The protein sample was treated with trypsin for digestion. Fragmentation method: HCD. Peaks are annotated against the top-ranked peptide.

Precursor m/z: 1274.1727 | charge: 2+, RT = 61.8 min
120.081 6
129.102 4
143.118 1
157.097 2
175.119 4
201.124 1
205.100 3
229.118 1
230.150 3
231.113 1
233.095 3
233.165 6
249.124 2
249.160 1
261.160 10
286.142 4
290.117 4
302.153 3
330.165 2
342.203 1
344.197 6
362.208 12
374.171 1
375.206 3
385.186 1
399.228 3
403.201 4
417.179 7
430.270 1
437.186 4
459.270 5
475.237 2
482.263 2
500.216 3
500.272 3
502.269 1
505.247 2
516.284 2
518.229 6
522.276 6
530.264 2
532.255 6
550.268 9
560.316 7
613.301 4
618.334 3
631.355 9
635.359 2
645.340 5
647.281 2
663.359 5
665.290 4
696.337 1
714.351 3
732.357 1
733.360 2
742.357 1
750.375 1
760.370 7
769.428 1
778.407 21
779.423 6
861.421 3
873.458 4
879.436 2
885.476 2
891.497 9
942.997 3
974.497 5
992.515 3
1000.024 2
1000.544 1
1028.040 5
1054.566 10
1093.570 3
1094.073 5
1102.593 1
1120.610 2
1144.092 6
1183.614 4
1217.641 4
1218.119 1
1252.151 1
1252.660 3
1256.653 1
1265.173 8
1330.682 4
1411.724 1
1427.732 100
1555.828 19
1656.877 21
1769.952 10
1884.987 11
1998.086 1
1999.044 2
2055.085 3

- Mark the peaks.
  {"y1": 175.119, "y4": 459.270, "y5": 560.316, "y6": 631.355, "y8": 891.497, "y9": 1054.566, "y10": 1183.614, "y11": 1330.682, "y12": 1427.732, "y13": 1555.828, "y14": 1656.877, "y16": 1884.987, "y16 2+": 942.997, "y17": 1998.086, "y18": 2055.085, "y18 2+": 1028.040, "y19 2+": 1093.570, "y20 2+": 1144.092, "b2": 261.160, "b3": 362.208, "b5": 550.268, "b6": 663.359, "b9": 992.515, "b10": 1120.610, "b3-H2O": 344.197, "b4-H2O": 475.237, "b5-H2O": 532.255, "b6-H2O": 645.340, "b7-H2O": 760.370, "b8-H2O": 873.458, "b9-H2O": 974.497, "b10-H2O": 1102.593, "a2": 233.165, "a5": 522.276, "a6": 635.359, "precursor-H2O 2+": 1265.173, "int(ID-CO)": 201.124, "int(TM-CO)": 205.100, "int(ID)": 229.118, "int(TK)": 230.150, "int(FT-H2O)": 231.113, "int(TM)": 233.095, "int(FT)": 249.124, "int(GID)": 286.142, "int(TMG)": 290.117, "int(MGI)": 302.153, "int(DLT)": 330.165, "int(IDL)": 342.203, "int(PFE)": 374.171, "int(TMGI)": 403.201, "int(MGID)": 417.179, "int(FTMG)": 437.186, "int(KPFE)": 502.269, "imm. F": 120.081, "y19 2+ isotope": 1094.073}

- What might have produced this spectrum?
  IFTMGIDLTKPFEYLFATGNLR, probability 99%